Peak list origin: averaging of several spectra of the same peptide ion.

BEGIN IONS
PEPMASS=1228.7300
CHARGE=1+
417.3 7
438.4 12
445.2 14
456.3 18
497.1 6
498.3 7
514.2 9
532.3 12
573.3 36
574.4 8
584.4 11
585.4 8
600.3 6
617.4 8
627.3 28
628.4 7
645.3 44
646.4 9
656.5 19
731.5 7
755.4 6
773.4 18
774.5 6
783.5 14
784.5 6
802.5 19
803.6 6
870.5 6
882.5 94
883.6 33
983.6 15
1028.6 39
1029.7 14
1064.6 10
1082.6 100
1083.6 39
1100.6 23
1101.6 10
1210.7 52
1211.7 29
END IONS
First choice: ISPEAFKPLVK, 0.99
Theoretical neutral mass: 1227.7227 Da
Intensity explained: 58%
Bond coverage: 8 of 10
Explained peaks: 456.3 y4, 498.3 b5, 584.4 y5, 617.4 a6, 627.3 b6-H2O, 628.4 b6-H2O 13C, 645.3 b6, 646.4 b6 13C, 731.5 y6, 755.4 b7-H2O, 773.4 b7, 774.5 b7 13C, 802.5 y7, 803.6 y7 13C, 870.5 b8, 983.6 b9, 1028.6 y9, 1029.7 y9 13C, 1064.6 b10-H2O, 1082.6 b10, 1083.6 b10 13C, 1210.7 precursor-H2O

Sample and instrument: Sample origin: Rattus norvegicus. The experiment used CID for fragmentation. Fragments were measured at unit resolution, so match them within 0.5 m/z.